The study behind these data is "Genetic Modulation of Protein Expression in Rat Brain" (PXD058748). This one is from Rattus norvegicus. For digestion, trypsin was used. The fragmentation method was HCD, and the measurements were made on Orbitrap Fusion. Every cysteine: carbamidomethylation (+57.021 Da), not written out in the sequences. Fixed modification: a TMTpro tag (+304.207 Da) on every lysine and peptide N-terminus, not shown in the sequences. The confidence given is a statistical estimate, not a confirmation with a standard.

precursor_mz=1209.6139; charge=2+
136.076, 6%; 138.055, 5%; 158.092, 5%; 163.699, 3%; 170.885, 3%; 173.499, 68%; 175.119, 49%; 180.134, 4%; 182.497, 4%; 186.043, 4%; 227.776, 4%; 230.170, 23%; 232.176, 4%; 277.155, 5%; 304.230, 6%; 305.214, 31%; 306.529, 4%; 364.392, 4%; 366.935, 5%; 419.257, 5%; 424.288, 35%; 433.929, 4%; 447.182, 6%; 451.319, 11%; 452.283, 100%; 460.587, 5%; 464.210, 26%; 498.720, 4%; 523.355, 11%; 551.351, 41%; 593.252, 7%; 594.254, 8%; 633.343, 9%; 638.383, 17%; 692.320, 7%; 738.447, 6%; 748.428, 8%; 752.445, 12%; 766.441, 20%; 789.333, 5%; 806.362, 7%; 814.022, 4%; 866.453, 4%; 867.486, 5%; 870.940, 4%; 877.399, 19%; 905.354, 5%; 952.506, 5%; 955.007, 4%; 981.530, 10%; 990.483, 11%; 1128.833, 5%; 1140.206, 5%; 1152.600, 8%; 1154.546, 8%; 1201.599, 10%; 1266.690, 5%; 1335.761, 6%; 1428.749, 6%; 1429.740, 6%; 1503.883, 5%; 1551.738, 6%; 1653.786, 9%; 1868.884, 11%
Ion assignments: 175.12 y1 +R, 464.21 y4 +SSD, 593.25 y5 +E, 692.32 y6 +V, 806.36 y7 +N, 877.40 y8 +A, 990.48 y9 +I, 1551.74 y14, 452.28 b1 +F, 551.35 b2 +V, 638.38 b3 +S, 766.44 b4 +Q, 867.49 b5 +T, 981.53 b6 +N, 1152.60 b8 +GN, 1428.75 b10 +LY, 158.09 y1-NH3, 447.18 y4-NH3, 789.33 y7-NH3, 748.43 b4-H2O, 424.29 a1, 523.36 a2, 738.45 a4, 277.16 internal LY, 136.08 imm. Y, 305.21 whole tag, 1429.74 b10 M+1
Peptide call: FVSQTNGNLYIANVESSDR - 99%
Modified residues: only the fixed ones
Precursor mass error: -0.6 ppm
Explained intensity: 61%
Bonds covered: 14 of 18
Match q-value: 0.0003
Protein match: Contactin-1 (Cntn1, Q63198)
Position in protein: 188-206
Neutral mass: 2417.213 Da
Order not fixed by the main ion series: G7-N8, L9-Y10, S16-D18